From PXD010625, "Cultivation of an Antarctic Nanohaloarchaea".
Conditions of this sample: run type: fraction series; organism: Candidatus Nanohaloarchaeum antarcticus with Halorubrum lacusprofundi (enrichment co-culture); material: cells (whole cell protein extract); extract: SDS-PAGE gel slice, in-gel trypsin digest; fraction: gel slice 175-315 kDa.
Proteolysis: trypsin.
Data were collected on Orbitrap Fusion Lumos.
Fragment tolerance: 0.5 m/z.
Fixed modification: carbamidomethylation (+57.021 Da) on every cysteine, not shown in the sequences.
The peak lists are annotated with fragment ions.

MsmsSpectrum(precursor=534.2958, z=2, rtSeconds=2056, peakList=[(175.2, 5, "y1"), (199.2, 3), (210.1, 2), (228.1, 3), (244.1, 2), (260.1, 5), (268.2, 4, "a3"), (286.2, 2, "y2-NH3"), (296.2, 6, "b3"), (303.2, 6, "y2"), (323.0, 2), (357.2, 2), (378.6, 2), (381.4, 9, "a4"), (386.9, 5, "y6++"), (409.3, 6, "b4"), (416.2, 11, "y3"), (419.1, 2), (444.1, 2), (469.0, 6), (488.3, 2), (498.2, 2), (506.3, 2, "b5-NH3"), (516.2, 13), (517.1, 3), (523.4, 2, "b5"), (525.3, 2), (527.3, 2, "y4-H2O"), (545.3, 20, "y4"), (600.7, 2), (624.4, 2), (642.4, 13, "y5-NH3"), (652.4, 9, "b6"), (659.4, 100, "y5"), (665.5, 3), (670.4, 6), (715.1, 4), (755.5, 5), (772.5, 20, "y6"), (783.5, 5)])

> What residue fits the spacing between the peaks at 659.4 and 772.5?
It works out to 113.1, which fits leucine or isoleucine (L/I) (residue mass 113.1).

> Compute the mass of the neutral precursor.
From (m/z − 1.00728) × 2 we get 1066.577 Da.

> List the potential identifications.
[-17.0265]-QALINEIQR
Match probability: 99%

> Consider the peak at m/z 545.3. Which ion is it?
m/z 545.3 = y4; the last 4 residues (EIQR), charge 1+.